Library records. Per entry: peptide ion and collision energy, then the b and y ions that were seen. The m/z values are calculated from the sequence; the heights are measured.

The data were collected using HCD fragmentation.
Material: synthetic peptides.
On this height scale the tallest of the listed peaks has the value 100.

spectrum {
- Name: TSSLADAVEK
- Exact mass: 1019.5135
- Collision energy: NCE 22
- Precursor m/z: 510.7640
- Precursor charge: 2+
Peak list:
832.4411,100.0 [y8]
189.0870,89.6 [b2]
632.3250,66.1 [y6]
561.2878,24.3 [y5]
745.4091,23.3 [y7]
389.2031,21.3 [b4]
460.2402,14.3 [b5]
416.7242,13.2 [y8^2]
276.1190,10.9 [b3]
919.4731,10.7 [y9]
147.1128,8.9 [y1]
446.2609,5.1 [y4]
646.3043,5.0 [b7]
276.1554,4.7 [y2]
375.2238,4.1 [y3]
}

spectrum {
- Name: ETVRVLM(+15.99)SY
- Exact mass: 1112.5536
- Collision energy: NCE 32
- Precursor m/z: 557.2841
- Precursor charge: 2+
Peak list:
182.0812,100.0 [y1]
845.4550,22.4 [b7]
269.1132,21.7 [y2]
932.4870,18.0 [b8]
698.4196,14.6 [b6]
486.2671,10.2 [b4]
784.4022,7.1 [y6]
883.4706,6.0 [y7]
585.3355,5.0 [b5]
416.1486,4.8 [y3]
}

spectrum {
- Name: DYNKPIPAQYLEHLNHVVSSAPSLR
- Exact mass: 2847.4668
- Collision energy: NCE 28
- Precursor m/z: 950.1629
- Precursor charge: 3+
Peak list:
1164.6266,100.0 [y21^2]
1059.5582,61.3 [y19^2]
816.4574,16.9 [y8]
175.1190,15.1 [y1]
915.5258,12.9 [y9]
1017.0156,11.9 [b17^2]
279.0975,11.3 [b2]
731.3723,10.2 [b6]
911.4839,9.5 [y16^2]
708.8890,7.7 [y13^2]
1166.6277,7.4 [y11]
1066.5498,7.1 [b18^2]
717.3890,7.0 [y7]
1052.5847,6.1 [y10]
393.1405,6.1 [b3]
272.1661,5.1 [y5^2]
472.2878,5.1 [y4]
543.3250,5.0 [y5]
}

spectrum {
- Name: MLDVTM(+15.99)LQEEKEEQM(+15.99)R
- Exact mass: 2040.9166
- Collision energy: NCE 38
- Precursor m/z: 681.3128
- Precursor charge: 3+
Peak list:
360.1588,100.0 [b3]
245.1318,68.0 [b2]
175.1190,43.0 [y1]
1094.4783,37.3 [y8]
708.2981,33.5 [y5]
836.3931,32.0 [y6]
579.2555,26.0 [y4]
965.4357,26.0 [y7]
1222.5369,25.5 [y9]
668.3141,23.8 [y10^2]
450.2129,23.1 [y3]
792.3557,14.2 [y12^2]
1335.6208,11.5 [y10]
611.7720,11.3 [y9^2]
741.8318,10.0 [y11^2]
322.1544,3.6 [y2]
547.7428,3.4 [y8^2]
418.7002,3.1 [y6^2]
}